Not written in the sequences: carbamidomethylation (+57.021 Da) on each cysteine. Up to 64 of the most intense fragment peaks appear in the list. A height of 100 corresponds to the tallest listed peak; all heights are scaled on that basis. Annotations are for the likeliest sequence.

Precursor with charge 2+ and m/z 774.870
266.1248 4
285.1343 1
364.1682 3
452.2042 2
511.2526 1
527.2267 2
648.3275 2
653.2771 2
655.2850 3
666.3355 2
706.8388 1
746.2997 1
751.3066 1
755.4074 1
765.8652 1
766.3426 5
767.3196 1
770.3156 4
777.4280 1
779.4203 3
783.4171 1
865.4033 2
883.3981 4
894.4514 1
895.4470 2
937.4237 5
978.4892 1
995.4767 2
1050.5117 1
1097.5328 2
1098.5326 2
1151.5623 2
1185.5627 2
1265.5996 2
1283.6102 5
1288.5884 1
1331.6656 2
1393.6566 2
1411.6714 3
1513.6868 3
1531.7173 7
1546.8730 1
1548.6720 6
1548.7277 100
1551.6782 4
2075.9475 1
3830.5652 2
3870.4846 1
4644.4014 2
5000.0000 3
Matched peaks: 266.1248 (b(2)); 364.1682 (y(3)); 452.2042 (b(3)); 527.2267 (y(4)); 648.3275 (b(5)-H2O); 655.2850 (y(5)); 666.3355 (b(5)); 765.8652 (precursor-H2O++); 766.3426 (precursor-NH3++); 770.3156 (y(6)); 779.4203 (b(6)); 883.3981 (y(7)); 894.4514 (b(7)); 1097.5328 (y(9)); 1098.5326 (y(9) M+1); 1185.5627 (b(9)); 1265.5996 (y(10)-H2O); 1283.6102 (y(10)); 1393.6566 (y(11)-H2O); 1411.6714 (y(11)); 1548.7277 (precursor)
Peptide candidates:
#1 HQWTILDQYCGK - confident
Matched intensity: 72%
Bond coverage: 8 of 11
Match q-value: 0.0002
Measured neutral mass: 1547.725 Da
Order not fixed by the main ion series: T4-I5, C10-K12
Likely co-fragmented peptide: HFNTLGINEFDDK, 2+, precursor 775.37. Ions: 285.1343 (b(2)); 653.2771 (y(5)); 767.3196 (y(6)); 783.4171 (b(7)); 937.4237 (y(8)); 1050.5117 (y(9)); 1151.5623 (y(10)); 1288.5884 (b(11))

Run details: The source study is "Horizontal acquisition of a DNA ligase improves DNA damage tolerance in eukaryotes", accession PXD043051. The origin of the sample is Adineta vaga. Conditions of this sample: material: whole animal soluble protein extract. Protein cleavage by trypsin. MS instrument: timsTOF Pro.